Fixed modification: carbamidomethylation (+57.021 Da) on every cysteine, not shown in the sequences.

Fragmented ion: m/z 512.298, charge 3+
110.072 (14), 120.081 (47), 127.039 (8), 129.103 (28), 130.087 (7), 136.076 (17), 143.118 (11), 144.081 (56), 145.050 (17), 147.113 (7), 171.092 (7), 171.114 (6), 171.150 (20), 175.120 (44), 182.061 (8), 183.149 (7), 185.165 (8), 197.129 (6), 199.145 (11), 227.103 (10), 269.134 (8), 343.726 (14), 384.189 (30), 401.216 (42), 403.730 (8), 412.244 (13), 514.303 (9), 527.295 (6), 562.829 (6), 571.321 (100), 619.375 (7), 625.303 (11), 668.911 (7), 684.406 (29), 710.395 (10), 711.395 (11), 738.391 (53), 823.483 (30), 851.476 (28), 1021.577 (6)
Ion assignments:
* 143.118 = a2
* 171.114 = b2
* 175.120 = y1
* 227.103 = PE internal
* 384.189 = y3-NH3
* 401.216 = y3
* 514.303 = y4
* 527.295 = b5
* 571.321 = y5
* 684.406 = y6
* 710.395 = a7
* 711.395 = y13++
* 738.391 = b7
* 823.483 = a8
* 851.476 = b8
* 1021.577 = b10
Peptide call: LGERAPNLLGLPER
How sure: 99%
Mods: none | Calculated mass: 1533.8627 Da | Bonds covered: 9 of 13 | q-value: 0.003 | Source protein: Putative dihem cytochrome c (NITMOv2_3642, A0A0K2GGR8) | Protein's organism: Nitrospira moscoviensis | Measured neutral mass: 1533.872 Da | Peptide ends: one end was not made by the enzyme | Residues the ladder does not order: E3-A5, P6-N7, P12-E13

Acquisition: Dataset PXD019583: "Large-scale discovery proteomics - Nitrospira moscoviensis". The sample derives from Nitrospira moscoviensis. Conditions of this sample: strain: M-1; genome: NZ_CP011801.1; material: cells; medium: NOB mineral salts medium with nitrite; setting: membrane bioreactor, steady state; extract: membrane protein fraction (DDM solubilised). Proteins were subjected to digestion with trypsin. Instrument: Q Exactive.